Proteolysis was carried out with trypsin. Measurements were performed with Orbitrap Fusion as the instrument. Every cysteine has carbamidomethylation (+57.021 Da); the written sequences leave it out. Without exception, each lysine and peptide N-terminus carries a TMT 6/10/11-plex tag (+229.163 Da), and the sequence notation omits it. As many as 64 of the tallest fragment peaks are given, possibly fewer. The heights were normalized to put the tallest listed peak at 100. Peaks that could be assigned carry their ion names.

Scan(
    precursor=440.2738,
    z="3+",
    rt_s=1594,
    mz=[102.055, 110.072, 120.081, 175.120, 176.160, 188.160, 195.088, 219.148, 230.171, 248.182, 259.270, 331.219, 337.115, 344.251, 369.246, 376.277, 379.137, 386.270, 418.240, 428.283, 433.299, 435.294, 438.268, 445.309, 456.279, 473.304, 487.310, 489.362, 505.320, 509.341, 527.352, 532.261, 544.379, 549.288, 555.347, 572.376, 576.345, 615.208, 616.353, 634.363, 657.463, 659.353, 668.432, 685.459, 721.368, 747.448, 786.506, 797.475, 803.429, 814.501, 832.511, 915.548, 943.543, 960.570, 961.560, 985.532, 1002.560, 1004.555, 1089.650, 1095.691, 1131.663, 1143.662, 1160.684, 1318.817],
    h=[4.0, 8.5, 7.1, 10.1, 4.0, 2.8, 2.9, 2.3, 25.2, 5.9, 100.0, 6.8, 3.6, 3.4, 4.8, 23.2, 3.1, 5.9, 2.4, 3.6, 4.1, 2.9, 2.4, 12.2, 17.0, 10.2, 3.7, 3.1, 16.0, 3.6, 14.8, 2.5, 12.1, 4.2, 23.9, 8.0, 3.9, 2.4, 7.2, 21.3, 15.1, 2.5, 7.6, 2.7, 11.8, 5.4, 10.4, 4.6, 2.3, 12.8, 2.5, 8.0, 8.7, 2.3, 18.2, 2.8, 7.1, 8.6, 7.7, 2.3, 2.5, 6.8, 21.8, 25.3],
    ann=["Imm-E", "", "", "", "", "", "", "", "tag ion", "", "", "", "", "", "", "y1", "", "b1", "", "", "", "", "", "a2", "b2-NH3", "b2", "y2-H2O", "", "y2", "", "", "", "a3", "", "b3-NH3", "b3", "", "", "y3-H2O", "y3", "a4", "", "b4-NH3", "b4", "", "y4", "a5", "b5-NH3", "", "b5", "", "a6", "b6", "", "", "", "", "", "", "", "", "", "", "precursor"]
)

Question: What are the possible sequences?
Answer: RSVIEEK
Confidence: almost certain

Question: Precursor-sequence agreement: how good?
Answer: The m/z calculates to 440.2747, so the error is -2.0 ppm.